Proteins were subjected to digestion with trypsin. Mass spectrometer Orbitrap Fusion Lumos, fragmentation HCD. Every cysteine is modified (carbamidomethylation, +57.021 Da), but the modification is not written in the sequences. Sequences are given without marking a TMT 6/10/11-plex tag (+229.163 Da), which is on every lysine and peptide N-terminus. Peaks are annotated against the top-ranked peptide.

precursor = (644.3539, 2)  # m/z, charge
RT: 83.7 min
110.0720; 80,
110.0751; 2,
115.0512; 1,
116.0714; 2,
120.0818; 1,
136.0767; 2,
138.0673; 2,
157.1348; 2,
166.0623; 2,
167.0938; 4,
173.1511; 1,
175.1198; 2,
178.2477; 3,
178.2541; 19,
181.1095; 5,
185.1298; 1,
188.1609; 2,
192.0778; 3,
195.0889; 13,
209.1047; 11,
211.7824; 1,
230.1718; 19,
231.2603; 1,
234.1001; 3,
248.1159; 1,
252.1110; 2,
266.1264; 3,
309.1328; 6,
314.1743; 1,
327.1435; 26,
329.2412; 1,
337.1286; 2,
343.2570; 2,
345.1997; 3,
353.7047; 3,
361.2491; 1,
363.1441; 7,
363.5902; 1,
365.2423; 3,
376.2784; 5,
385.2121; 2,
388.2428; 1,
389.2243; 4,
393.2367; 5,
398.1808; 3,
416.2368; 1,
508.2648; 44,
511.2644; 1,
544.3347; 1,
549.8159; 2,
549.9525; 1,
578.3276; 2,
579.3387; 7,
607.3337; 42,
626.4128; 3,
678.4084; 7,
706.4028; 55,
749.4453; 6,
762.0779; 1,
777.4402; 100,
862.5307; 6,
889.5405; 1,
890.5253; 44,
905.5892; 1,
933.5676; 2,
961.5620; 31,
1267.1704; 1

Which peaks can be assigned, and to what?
[(327.14, "y4"), (398.18, "y5 +A"), (511.26, "y6 +L"), (393.24, "b1 +Y"), (508.26, "b2 +D"), (607.33, "b3 +V"), (706.40, "b4 +V"), (777.44, "b5 +A"), (890.53, "b6 +L"), (961.56, "b7 +A"), (549.82, "b8 2+ +H"), (578.33, "b9 2+ +G"), (115.05, "y2-H2O"), (309.13, "y4-H2O"), (365.24, "a1"), (579.34, "a3"), (678.41, "a4"), (749.45, "a5"), (862.53, "a6"), (933.57, "a7"), (157.13, "int AL-CO"), (167.09, "int HG-CO"), (181.11, "int AH-CO"), (185.13, "int AL"), (195.09, "int HG"), (209.10, "int AH"), (252.11, "int HGG"), (266.13, "int AHG"), (314.17, "int DVV"), (385.21, "int DVVA"), (110.07, "imm H"), (136.08, "imm Y"), (230.17, "whole tag")]

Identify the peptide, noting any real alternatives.
YDVVALAHGGG (0.99)